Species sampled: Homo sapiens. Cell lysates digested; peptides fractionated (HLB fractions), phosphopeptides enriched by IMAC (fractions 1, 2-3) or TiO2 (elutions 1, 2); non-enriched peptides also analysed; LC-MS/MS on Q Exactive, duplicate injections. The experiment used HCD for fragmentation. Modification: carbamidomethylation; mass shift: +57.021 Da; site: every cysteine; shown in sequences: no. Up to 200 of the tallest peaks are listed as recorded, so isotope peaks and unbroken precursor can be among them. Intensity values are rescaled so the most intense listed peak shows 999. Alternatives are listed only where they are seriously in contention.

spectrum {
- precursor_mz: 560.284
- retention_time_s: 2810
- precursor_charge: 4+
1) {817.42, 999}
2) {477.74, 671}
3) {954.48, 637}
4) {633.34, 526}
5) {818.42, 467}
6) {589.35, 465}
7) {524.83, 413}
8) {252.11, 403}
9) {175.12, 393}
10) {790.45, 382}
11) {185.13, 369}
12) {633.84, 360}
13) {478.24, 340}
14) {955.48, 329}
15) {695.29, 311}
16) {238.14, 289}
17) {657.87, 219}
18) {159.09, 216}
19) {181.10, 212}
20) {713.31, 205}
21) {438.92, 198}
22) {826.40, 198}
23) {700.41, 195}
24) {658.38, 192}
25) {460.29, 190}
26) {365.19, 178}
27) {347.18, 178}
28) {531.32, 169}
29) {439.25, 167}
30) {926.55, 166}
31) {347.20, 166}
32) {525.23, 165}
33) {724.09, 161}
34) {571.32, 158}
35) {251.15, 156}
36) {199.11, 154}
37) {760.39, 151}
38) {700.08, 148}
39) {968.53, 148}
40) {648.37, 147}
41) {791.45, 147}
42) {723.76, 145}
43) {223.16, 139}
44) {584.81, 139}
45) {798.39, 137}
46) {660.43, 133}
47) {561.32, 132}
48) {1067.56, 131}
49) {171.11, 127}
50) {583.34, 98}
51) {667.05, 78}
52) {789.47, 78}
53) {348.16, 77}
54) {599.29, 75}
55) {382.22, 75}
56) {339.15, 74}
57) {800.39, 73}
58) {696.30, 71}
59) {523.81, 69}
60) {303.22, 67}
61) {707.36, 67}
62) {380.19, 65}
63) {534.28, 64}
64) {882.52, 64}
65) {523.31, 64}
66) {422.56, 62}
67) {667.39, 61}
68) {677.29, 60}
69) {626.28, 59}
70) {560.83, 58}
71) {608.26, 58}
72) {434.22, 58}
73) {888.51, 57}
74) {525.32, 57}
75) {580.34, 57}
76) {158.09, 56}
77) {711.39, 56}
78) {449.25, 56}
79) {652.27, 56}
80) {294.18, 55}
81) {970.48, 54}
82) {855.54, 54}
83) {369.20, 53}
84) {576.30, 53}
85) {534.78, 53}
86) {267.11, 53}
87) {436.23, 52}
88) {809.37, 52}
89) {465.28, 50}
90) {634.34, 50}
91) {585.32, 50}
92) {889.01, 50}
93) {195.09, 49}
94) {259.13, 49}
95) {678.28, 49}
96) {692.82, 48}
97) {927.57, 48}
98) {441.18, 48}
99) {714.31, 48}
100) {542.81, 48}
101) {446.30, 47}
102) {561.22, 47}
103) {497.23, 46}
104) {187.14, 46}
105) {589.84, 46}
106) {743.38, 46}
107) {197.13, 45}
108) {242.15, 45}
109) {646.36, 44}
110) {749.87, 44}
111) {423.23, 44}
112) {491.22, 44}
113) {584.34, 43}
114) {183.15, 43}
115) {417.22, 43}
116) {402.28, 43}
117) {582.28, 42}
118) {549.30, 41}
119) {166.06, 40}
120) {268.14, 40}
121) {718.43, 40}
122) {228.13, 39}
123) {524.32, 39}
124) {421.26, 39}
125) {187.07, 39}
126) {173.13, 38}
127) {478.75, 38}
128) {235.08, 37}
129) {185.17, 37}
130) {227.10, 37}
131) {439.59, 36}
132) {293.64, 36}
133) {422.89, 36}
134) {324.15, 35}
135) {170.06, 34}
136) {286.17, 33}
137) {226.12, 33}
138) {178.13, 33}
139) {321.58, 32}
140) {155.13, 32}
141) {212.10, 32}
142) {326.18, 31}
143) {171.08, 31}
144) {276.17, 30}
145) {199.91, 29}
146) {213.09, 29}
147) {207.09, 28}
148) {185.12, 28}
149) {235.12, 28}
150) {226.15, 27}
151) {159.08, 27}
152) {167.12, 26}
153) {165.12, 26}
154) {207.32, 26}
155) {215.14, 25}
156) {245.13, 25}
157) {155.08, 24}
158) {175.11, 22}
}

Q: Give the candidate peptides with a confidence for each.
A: HNLCTSLFPTIHGNDEVKR
ID confidence: 99%

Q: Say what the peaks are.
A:
m/z 175.12: y1
m/z 303.22: y2
m/z 402.28: y3
m/z 531.32: y4
m/z 646.36: y5
m/z 760.39: y6
m/z 817.42: y7
m/z 954.48: y8
m/z 477.74: y8^2+
m/z 1067.56: y9
m/z 534.28: y9^2+
m/z 584.81: y10^2+
m/z 633.34: y11^2+
m/z 422.56: y11^3+
m/z 252.11: b2
m/z 365.19: b3
m/z 525.23: b4
m/z 626.28: b5
m/z 713.31: b6
m/z 826.40: b7
m/z 158.09: y1-NH3
m/z 743.38: y6-NH3
m/z 800.39: y7-NH3
m/z 576.30: y10-NH3^2+
m/z 235.08: b2-NH3
m/z 347.18: b3-H2O
m/z 608.26: b5-H2O
m/z 695.29: b6-H2O
m/z 348.16: b6-H2O^2+
m/z 809.37: b7-NH3
m/z 497.23: a4
m/z 171.11: internal-PT-CO
m/z 181.10: internal-PT-H2O
m/z 187.14: internal-TI-CO
m/z 195.09: internal-HG
m/z 197.13: internal-TI-H2O
m/z 199.11: internal-PT
m/z 215.14: internal-TI
m/z 223.16: internal-IH-CO
m/z 228.13: internal-NL
m/z 245.13: internal-FP
m/z 251.15: internal-IH
m/z 449.25: internal-PTIH
m/z 422.89: y11^3+ isotope
m/z 478.24: y8^2+ isotope
m/z 478.75: y8^2+ 2nd isotope
m/z 534.78: y9^2+ isotope
m/z 633.84: y11^2+ isotope
m/z 634.34: y11^2+ 2nd isotope
m/z 696.30: b6-H2O isotope
m/z 714.31: b6 isotope
m/z 818.42: y7 isotope
m/z 955.48: y8 isotope

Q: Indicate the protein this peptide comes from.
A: DNA replication licensing factor MCM6 (MCM6, Q14566), residues 348 to 366.

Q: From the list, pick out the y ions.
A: y1, y2, y3, y4, y5, y6, y7, y8, y9, y10 and y11.

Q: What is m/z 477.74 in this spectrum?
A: m/z: 477.74 | Ion: y8^2+ | Description: the last 8 residues (HGNDEVKR), charge 2+

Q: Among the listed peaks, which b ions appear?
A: b2, b3, b4, b5, b6 and b7.